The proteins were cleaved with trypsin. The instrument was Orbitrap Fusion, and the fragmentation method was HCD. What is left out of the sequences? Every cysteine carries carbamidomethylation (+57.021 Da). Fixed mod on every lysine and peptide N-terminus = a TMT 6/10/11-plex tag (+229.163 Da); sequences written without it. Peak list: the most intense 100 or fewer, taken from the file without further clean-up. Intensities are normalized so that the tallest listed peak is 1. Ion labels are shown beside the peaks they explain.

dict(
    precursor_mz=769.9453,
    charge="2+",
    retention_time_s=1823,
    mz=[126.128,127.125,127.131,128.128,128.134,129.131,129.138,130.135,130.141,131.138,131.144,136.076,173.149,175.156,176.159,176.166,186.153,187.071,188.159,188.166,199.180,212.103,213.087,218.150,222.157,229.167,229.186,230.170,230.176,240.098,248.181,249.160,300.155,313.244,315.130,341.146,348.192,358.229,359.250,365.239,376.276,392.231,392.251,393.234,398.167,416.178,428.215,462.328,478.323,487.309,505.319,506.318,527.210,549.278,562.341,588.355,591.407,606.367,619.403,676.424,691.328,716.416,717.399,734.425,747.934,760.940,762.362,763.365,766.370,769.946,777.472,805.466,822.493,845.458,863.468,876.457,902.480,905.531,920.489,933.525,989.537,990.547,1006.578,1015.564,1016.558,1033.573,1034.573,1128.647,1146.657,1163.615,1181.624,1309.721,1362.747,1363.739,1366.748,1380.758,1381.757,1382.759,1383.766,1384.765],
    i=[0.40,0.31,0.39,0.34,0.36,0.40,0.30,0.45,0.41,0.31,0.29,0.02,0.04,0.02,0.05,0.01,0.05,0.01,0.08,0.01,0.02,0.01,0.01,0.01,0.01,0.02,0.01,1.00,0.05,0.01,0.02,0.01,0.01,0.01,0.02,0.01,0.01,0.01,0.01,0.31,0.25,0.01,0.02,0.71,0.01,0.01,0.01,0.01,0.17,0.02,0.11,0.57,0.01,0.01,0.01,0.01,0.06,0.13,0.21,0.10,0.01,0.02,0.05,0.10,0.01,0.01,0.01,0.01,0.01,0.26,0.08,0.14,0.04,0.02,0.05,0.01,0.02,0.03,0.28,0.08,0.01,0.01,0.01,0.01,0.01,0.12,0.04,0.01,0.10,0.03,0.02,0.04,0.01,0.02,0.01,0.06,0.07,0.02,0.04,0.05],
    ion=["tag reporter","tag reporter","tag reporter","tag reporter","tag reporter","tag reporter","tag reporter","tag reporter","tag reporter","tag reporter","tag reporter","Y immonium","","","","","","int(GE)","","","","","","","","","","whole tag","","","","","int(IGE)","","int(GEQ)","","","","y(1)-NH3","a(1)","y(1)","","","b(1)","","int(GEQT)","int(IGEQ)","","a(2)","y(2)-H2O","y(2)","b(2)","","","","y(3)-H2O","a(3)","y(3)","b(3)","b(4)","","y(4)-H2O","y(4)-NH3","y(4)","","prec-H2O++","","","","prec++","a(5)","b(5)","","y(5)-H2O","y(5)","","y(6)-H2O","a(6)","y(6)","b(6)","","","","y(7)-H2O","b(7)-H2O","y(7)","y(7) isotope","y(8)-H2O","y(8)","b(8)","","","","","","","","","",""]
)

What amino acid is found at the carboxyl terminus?
Residue: lysine (K).

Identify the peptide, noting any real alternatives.
YLIGEQTEK
Conf.: confident

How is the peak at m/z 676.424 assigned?
The ion b(4) gives the peak at m/z 676.424; it corresponds to the first 4 residues (YLIG), charge 1+.

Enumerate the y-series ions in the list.
y1, y2, y3, y4, y5, y6, y7 and y8.

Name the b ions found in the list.
b1, b2, b3, b4, b5, b6 and b8.

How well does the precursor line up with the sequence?
The error is +0.2 ppm relative to the theoretical m/z of 769.9452.